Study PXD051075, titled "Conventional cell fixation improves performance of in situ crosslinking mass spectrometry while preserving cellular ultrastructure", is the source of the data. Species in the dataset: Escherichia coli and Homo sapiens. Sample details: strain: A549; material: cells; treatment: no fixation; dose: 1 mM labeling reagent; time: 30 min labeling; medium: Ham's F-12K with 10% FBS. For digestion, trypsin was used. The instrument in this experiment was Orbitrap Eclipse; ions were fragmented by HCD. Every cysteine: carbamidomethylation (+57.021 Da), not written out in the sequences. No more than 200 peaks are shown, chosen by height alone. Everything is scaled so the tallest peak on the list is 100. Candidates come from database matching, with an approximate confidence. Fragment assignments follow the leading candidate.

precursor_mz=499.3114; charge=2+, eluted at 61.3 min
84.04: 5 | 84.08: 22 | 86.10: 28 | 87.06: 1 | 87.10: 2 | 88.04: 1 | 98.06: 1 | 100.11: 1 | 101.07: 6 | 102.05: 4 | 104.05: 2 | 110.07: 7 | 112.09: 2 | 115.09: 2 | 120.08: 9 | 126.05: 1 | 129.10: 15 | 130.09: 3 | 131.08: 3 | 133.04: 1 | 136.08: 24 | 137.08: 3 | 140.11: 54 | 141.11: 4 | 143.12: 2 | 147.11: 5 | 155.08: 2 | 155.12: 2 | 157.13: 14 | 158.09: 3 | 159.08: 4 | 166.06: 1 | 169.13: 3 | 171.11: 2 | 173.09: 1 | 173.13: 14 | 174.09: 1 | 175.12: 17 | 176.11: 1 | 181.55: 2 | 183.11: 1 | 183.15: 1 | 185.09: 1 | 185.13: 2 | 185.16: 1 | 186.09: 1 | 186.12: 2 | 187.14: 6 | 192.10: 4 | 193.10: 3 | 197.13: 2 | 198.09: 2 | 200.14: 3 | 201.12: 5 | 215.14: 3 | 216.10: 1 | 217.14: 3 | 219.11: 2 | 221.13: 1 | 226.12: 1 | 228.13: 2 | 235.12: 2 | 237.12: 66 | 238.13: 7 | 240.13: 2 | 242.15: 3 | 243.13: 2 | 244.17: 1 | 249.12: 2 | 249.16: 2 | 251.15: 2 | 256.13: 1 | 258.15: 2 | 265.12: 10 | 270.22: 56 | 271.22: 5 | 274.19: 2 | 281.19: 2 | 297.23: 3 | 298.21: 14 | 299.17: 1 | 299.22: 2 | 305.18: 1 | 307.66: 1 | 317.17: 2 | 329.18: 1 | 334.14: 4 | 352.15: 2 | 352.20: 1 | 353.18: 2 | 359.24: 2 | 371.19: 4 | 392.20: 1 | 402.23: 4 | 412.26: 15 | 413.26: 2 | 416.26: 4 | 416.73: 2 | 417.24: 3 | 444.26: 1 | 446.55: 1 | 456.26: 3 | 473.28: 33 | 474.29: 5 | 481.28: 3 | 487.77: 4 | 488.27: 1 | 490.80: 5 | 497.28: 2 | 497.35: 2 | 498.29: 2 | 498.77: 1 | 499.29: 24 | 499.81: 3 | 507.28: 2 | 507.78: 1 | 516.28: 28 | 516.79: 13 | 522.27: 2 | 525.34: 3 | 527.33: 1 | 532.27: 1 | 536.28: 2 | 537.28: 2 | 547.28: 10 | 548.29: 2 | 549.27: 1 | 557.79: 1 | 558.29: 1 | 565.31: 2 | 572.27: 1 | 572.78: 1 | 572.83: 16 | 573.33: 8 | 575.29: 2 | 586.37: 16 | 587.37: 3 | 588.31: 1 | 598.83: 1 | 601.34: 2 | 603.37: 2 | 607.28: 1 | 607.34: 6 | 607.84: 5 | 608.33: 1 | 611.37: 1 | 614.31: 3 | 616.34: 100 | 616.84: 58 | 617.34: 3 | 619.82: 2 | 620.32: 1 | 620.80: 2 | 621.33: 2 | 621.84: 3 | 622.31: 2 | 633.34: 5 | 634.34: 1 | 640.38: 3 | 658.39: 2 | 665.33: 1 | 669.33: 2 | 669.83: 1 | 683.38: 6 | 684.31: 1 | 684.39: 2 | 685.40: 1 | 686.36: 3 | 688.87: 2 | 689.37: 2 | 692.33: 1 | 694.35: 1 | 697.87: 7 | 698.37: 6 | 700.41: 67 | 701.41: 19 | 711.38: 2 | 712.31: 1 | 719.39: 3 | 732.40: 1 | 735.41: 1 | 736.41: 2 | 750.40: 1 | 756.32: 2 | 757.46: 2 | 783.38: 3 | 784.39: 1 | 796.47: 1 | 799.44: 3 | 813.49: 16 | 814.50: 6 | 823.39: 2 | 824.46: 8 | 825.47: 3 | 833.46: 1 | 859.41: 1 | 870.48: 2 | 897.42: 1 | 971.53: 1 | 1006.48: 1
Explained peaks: 175.12: y1 +R; 359.24: y2 +K[+56.0262]; 416.26: y3 +G; 473.28: y4 +G; 586.37: y5 +I; 700.41: y6 +N; 813.49: y7 +L; 298.21: b2 +K[+56.0262]L; 412.26: b3 +N; 525.34: b4 +I; 158.09: y1-NH3; 456.26: y4-NH3; 683.38: y6-NH3; 796.47: y7-NH3; 281.19: b2-NH3; 157.13: a1; 270.22: a2; 497.35: a4; 490.80: p-NH3(2+); 228.13: internal IGG; 299.17: internal GGK[+56.0262]; 86.10: L/I immonium; 87.06: N immonium; 112.09: R-NH3 immonium; 87.10: L/I immonium M+1; 271.22: a2 M+1; 299.22: b2 M+1; 413.26: b3 M+1; 474.29: y4 M+1; 587.37: y5 M+1; 684.39: y6-NH3 M+1; 701.41: y6 M+1; 814.50: y7 M+1
Call: K[+56.0262]LNIGGK[+56.0262]R
Confidence in the match: 90%
Modifications: propionylation on K1 and propionylation on K7
Mass error: +0.2 ppm
Bond coverage: 7 of 7
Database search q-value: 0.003
Protein's organism: Homo sapiens
Precursor neutral mass: 996.608 Da
Order not shown by the fragments: none